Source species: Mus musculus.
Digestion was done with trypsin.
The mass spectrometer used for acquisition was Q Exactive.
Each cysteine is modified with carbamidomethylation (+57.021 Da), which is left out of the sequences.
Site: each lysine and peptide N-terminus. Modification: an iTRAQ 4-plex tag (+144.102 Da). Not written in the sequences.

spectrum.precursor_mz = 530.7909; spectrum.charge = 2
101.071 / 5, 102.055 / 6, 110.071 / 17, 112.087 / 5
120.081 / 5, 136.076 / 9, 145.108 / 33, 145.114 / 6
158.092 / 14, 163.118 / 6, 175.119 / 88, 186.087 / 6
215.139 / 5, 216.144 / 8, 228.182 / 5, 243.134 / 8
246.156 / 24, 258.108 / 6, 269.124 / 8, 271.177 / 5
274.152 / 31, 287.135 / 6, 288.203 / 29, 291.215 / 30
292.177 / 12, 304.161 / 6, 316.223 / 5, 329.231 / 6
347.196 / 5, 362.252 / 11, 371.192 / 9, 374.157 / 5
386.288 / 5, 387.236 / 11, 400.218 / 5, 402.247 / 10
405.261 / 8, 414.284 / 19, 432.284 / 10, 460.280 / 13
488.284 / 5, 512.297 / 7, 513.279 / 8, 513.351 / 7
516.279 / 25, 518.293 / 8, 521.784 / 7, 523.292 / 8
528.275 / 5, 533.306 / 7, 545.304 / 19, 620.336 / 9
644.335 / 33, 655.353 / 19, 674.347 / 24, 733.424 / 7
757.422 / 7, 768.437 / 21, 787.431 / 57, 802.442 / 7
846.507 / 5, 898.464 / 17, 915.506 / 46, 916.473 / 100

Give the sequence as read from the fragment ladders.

Precursor: m/z 530.7909; charge: 2+; neutral mass: 1059.567 Da.

y ions in order from the C-terminus, measured from water plus a proton (19.018):
y1 175.119: +156.101 = R
y2 304.161: +129.042 = E
y4 545.304: +241.143 = tentatively L/I + Q, order unknown
y5 674.347: +129.043 = E
y6 787.431: +113.084 = L/I
Remaining mass between the last y ion and MH+: 273.14 = E with the terminal +144.10

With a proton (1.007) as the starting point, the b ladder from the N-terminus reads:
b1 274.152: +273.145 = E with the terminal +144.10
b2 387.236: +113.084 = L/I
b3 516.279: +129.043 = E
b4 644.335: +128.056 = Q
b5 757.422: +113.087 = L/I
MH+ - H2O - last b ion: 285.14 = tentatively E + R, or V + W, order unknown

The assignment is ELEQLER, and calculation gives its mass as 1059.568 Da. The ladders do not distinguish L from I.

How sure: firm
Marked peaks:
y1: 175.12
y2: 304.16
y4: 545.30
y5: 674.35
y6: 787.43
b1: 274.15
b2: 387.24
b3: 516.28
b4: 644.34
b5: 757.42
y1-17: 158.09
y2-17: 287.14
y3-17: 400.22
y4-17: 528.28
a1: 246.16
a3: 488.28
p-18^2+: 521.78
int(LEQ): 371.19
imm(Q): 101.07
imm(E): 102.06
imm(R-17): 112.09
cleaved tag: 145.11